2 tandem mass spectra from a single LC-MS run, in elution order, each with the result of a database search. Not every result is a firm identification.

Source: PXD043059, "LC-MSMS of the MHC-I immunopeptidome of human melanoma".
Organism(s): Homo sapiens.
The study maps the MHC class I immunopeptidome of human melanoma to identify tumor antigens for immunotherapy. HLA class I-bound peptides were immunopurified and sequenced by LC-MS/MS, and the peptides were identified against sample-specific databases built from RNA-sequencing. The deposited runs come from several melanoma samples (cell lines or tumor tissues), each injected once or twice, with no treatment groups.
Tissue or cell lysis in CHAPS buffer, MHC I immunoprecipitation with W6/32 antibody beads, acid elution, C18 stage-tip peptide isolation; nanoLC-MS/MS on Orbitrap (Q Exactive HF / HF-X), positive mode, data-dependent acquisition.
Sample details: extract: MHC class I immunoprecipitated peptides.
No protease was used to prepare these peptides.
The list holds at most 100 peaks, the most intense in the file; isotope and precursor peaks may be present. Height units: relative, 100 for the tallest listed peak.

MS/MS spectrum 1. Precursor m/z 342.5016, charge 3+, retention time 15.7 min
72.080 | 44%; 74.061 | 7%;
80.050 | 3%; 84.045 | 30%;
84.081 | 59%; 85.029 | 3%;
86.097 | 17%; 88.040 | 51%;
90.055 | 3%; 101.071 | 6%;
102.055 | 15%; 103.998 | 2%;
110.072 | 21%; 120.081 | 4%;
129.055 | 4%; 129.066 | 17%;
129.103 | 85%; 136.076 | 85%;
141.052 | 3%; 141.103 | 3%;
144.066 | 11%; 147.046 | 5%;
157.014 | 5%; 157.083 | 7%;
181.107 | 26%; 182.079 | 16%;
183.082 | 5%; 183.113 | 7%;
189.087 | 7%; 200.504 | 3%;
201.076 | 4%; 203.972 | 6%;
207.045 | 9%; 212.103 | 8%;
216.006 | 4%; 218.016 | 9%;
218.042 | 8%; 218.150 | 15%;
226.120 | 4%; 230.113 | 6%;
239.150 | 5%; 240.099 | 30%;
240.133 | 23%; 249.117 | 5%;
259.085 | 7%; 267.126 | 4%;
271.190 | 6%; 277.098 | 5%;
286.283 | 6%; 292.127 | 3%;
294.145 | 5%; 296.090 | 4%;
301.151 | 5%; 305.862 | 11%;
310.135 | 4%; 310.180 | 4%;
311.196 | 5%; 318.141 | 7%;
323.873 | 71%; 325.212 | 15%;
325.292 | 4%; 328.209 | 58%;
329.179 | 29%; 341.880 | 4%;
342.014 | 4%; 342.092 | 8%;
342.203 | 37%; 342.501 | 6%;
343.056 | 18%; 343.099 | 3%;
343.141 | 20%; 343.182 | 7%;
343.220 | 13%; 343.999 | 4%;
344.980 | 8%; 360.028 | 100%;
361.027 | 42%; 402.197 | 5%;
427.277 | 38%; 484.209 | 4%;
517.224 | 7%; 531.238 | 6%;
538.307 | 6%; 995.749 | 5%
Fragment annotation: no assignments
Call: no peptide assigned

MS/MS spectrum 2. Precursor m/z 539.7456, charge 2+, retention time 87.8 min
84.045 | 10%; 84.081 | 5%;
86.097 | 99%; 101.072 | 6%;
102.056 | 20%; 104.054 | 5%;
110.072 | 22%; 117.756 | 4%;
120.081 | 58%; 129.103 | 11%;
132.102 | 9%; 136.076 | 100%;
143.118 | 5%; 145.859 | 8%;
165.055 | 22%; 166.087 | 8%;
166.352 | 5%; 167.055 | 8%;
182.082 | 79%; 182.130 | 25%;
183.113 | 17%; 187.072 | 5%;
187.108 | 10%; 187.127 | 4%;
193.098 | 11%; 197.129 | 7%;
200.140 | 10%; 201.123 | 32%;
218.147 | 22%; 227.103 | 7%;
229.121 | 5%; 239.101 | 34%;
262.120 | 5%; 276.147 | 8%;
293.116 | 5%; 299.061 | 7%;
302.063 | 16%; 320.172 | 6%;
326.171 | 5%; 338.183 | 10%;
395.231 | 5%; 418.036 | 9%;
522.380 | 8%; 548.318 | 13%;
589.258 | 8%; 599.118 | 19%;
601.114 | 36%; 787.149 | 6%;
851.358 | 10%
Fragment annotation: no assignments
Call: unassigned